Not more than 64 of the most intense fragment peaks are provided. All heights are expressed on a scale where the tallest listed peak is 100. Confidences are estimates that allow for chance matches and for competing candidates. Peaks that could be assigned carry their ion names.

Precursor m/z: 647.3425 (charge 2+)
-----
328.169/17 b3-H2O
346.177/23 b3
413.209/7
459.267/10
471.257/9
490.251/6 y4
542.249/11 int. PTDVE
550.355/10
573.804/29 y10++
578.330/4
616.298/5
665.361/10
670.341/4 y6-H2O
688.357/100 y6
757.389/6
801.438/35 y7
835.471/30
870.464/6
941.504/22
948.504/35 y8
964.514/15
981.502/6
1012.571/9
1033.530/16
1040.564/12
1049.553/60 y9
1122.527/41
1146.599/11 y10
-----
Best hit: FPTFLPTDVEK (99%)
PTMs: none | Monoisotopic mass: 1292.6653 Da | Bonds covered: 6 of 10 | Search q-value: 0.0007

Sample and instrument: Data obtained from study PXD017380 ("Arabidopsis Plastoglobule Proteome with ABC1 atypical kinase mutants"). Biological source: Arabidopsis thaliana. The sample: strain: Col-0; time: 2.5 weeks growth; medium: soil, 16 hour photoperiod. The digestion used trypsin. Analysis was carried out on Q Exactive.